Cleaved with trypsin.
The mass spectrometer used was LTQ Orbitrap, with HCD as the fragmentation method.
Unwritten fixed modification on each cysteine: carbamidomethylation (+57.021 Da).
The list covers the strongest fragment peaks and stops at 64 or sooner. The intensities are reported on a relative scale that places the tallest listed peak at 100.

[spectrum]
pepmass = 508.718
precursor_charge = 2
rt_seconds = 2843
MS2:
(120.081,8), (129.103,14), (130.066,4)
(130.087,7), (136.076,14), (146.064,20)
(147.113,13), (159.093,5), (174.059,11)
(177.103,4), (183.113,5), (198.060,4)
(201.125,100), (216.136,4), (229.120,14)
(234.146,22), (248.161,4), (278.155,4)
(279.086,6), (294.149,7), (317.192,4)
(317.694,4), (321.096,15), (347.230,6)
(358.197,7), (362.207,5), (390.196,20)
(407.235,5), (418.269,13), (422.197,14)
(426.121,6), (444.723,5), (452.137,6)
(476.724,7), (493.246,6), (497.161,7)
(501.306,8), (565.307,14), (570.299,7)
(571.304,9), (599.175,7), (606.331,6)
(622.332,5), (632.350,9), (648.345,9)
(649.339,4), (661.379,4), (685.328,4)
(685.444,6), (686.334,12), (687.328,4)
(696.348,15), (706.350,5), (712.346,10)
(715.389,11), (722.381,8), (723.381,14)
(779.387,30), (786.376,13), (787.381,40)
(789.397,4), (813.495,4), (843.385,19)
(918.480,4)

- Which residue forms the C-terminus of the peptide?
  Lysine (K)

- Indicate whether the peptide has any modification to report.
  The answer is yes: acetylation on the N-terminus, oxidation on M2 and oxidation on M4.

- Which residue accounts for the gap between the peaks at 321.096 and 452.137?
  Between the peaks lies a gap of 131.041, matching methionine (M), for which the residue mass is 131.040.

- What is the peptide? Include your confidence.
  [Acetyl]-MM[Oxidation]MM[Oxidation]ALSK, probability 95%

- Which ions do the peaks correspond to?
  - 147.113: y1
- 234.146: y2
- 347.230: y3
- 418.269: y4
- 565.307: y5
- 696.348: y6
- 843.385: y7
- 422.197: y7++
- 174.059: b1
- 321.096: b2
- 452.137: b3
- 599.175: b4
- 129.103: y1-H2O
- 130.087: y1-NH3
- 216.136: y2-H2O
- 201.125: y4-NH3++
- 501.306: y5-CH4SO
- 632.350: y6-CH4SO
- 779.387: y7-CH4SO
- 390.196: y7-CH4SO++
- 146.064: a1
- 476.724: prec-CH4SO++
- 279.086: internal M[Oxidation]M
- 426.121: internal M[Oxidation]MM[Oxidation]
- 497.161: internal M[Oxidation]MM[Oxidation]A